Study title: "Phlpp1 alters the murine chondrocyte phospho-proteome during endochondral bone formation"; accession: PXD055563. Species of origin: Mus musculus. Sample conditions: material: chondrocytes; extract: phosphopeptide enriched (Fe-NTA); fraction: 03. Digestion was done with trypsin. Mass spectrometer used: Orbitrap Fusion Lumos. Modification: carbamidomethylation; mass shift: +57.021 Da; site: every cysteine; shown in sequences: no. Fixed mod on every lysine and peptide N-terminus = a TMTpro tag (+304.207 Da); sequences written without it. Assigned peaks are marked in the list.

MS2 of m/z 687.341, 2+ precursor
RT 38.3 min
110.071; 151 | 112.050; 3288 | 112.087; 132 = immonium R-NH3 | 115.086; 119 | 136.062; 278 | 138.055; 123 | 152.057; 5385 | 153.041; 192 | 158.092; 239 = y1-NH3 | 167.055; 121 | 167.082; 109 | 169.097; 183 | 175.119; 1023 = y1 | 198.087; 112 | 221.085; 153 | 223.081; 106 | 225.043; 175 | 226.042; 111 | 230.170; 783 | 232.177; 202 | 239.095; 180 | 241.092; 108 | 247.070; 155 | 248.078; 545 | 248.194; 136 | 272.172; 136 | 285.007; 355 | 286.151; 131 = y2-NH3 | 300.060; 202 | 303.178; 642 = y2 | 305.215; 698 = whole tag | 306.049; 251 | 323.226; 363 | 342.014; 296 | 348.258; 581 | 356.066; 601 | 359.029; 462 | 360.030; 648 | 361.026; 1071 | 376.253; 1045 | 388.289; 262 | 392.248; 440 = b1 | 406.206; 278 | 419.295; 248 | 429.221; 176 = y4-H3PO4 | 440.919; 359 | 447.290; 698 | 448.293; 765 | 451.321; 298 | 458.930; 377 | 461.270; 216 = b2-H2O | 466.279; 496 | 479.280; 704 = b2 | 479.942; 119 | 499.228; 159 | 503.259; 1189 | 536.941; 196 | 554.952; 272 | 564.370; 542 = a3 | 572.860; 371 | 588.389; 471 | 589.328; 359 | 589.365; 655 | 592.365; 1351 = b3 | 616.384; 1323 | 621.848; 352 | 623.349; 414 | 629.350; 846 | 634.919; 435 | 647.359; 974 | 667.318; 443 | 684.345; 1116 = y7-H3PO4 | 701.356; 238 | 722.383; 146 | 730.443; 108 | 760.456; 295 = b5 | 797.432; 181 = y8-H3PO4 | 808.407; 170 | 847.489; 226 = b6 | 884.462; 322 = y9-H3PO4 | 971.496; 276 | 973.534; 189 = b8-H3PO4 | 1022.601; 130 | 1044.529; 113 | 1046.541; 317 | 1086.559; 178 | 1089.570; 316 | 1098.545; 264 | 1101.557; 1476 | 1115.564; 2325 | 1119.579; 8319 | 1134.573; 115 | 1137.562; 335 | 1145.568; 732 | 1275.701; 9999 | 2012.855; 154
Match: SSIPASGS[+79.9663]QR
Estimated confidence: 0.90
Competing matches: none
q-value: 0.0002; Taxon: Mus musculus